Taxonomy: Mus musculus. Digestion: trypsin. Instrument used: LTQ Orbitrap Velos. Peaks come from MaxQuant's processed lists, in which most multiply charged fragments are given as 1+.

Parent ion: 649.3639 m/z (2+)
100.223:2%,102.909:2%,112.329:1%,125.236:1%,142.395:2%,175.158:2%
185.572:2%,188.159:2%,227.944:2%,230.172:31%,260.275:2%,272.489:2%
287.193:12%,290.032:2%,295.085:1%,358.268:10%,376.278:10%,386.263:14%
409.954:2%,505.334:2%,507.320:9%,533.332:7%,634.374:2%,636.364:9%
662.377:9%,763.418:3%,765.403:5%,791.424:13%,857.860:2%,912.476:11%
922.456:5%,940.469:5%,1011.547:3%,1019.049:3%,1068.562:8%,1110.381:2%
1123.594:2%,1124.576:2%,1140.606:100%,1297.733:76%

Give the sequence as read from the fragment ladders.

The neutral mass calculated from the precursor m/z 649.3639 and charge 2+ is 1296.713 Da.

Series: y; read from: C-terminus; start: water plus a proton (19.018):
y1 376.278: +357.260 = K(+229.16)
y2 507.320: +131.042 = M
y3 636.364: +129.044 = E
y4 765.403: +129.039 = E
y5 912.476: +147.073 = F
y6 1011.547: +99.071 = V
Delta mass, final y ion to intact peptide (MH+): 286.17 = G with the terminal +229.16

We read the b series from the N-terminus, starting from a proton (1.007):
b1 287.193: +286.186 = G with the terminal +229.16
b2 386.263: +99.070 = V
b3 533.332: +147.069 = F
b4 662.377: +129.045 = E
b5 791.424: +129.047 = E
b6 922.456: +131.032 = M
Step from the last b ion to MH+ less water: 357.25 = K(+229.16)

The peptide that matches is (+229.16)-GVFEEMK(+229.16), with a calculated mass of 1296.715 Da.

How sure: secure
Fragment ions: 230.172: tag ion, 287.193: b1, 358.268: a2, 376.278: y1, 386.263: b2, 505.334: a3, 507.320: y2, 533.332: b3, 636.364: y3, 662.377: b4, 765.403: y4, 791.424: b5, 912.476: y5, 922.456: b6, 1011.547: y6, 1297.733: prec